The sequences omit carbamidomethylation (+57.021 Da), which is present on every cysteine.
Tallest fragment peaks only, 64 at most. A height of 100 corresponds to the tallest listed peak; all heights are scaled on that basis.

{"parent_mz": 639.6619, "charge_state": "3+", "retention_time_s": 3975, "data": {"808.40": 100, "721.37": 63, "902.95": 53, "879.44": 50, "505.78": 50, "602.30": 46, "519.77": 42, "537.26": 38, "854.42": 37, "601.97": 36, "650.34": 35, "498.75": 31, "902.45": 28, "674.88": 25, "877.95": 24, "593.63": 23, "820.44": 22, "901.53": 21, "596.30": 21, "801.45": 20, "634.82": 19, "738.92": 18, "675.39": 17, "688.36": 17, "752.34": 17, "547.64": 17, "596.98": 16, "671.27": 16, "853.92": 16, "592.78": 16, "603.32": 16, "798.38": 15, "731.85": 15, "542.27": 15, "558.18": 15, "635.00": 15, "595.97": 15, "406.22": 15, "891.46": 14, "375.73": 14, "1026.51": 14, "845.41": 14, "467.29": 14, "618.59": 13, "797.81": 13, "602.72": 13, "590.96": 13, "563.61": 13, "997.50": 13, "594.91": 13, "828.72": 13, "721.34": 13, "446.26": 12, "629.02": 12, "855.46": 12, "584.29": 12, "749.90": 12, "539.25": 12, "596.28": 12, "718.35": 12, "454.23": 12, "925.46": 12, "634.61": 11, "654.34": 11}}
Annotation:
  406.22 y(4)
  519.77 b(10)^2
  537.26 y(5)
  650.34 y(6)
  718.35 y(14)^2
  721.37 y(7)
  808.40 y(8)
  845.41 y(17)-17^2
  853.92 y(17)^2
  879.44 y(9)
  891.46 b(9)
  902.45 y(18)^2
  902.95 y(18)^2 iso1
  1026.51 y(10)
Proposed sequence: IPISAHGTNFASAIMAGMK
Reliability: firm, 99%
Alternative assignments: none close
Mods: none | Molecular formula: C84H137N23O24S2 | Share of listed intensity explained: 36% | Bonds covered: 10 of 18 | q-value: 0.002 | Observed mass: 1915.964 Da

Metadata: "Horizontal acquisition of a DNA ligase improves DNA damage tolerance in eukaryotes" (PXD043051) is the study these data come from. The sample was taken from Adineta vaga. Recorded for this sample: material: whole animal soluble protein extract. Protease for the digest: trypsin. Instrument used: timsTOF Pro.